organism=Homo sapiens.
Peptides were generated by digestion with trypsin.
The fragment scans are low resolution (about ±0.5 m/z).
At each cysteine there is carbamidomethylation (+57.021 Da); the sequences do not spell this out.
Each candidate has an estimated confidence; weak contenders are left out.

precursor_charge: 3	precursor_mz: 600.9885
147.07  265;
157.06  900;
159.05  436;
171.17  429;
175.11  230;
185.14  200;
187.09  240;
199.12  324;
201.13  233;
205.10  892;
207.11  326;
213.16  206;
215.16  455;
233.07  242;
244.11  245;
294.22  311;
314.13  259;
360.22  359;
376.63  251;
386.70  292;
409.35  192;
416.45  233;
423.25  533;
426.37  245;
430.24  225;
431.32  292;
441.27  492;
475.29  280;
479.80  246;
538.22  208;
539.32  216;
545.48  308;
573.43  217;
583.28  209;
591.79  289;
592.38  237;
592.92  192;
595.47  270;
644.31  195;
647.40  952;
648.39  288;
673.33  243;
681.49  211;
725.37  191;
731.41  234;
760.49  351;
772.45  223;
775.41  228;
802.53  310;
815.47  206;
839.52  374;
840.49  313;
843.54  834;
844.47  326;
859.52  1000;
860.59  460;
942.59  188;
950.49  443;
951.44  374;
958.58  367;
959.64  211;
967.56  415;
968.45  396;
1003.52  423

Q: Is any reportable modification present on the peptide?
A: No, there is none to report.

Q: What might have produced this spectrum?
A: ARVVWCAVGEQELRK
Confidence: 0.99

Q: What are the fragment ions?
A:
ion	m/z
y1	147.07
y3	416.45
y4	545.48
y5	673.33
y6	802.53
y7	859.52
y7 2+	430.24
y8	958.58
y8 2+	479.80
b4	426.37
b6	772.45
b6 2+	386.70
b7	843.54
b8	942.59
b4-NH3	409.35
imm W	159.05
b7 13C	844.47
y7 13C	860.59
y8 13C	959.64

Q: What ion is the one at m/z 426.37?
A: At m/z 426.37: b4, corresponding to the first 4 residues (ARVV), charge 1+.

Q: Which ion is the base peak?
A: What appears at m/z 859.52 is y7, namely the last 7 residues (GEQELRK), charge 1+.

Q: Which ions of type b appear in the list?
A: b4, b6, b7 and b8.

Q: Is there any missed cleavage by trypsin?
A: 2, on the C-terminal side of R2 and R14.